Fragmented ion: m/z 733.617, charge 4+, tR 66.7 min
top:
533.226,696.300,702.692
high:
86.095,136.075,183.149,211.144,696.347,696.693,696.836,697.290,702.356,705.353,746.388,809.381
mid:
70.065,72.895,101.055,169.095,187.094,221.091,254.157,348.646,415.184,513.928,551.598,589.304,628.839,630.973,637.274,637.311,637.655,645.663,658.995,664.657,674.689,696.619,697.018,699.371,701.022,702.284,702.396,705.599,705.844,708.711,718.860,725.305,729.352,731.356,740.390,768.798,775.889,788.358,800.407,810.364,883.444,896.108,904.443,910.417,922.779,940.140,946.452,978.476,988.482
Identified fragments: 533.226: y5, 696.300: y6, 348.646: y6++, 809.381: y7, 910.417: y8, 940.140: y28+++, 211.144: b2, 645.663: b20+++, 674.689: b21+++, 800.407: b24+++, 183.149: a2, 729.352: p-NH3++++, 70.065: immonium P, 86.095: immonium L/I, 136.075: immonium Y
Putative peptide: IPAGGYVVYGVAHQHTGGIGSTLYGEDGR (90%)
Mods: none
Source protein: Stress up-regulated Nod 19 protein (L484_011609, W9RA86)
Position in protein: 311-339

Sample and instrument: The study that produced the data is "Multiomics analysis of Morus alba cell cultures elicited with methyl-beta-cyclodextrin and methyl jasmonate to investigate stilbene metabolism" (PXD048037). This one is from Morus alba. Conditions of this sample: material: suspension culture cells; extract: total protein, phenol extraction, tryptic digest. Proteolytic enzyme: trypsin. Fragment spectra were generated by CID and measured on 6550 iFunnel Q-TOF LC/MS.